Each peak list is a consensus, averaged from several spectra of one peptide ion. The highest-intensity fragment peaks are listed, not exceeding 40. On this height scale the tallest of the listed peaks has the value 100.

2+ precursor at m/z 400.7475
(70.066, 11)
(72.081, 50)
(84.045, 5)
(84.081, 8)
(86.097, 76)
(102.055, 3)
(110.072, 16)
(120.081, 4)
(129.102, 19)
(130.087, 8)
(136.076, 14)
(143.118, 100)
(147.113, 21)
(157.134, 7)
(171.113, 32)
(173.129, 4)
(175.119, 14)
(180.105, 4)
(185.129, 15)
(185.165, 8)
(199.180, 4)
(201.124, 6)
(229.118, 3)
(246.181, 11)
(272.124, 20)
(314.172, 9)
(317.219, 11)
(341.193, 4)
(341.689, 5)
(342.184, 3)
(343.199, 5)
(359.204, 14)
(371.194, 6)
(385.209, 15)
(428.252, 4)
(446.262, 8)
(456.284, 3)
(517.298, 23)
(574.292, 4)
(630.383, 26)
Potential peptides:
1. AVIAEAVK | 0.99
Modifications: none | Molecular formula: C36H65N9O11 | Explained intensity: 79% | Bonds covered: 6 of 7 | Protein's organism: Escherichia coli
Interpreted peaks:
143.12: a2
86.10: L/I immonium
72.08: V immonium
171.11: b2
630.38: y6
517.30: y5
147.11: y1
272.12: int AEA
129.10: y1-18
385.21: int IAEA
185.13: int IA
317.22: y3
246.18: y2
314.17: int IAE
446.26: y4
130.09: y1-17
84.08: K-17 immonium
157.13: int IA-28
371.19: int AEAV
84.05: E-18 immonium
428.25: y4-18
102.06: E immonium

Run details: Organism(s): Escherichia coli. Fragmentation = HCD.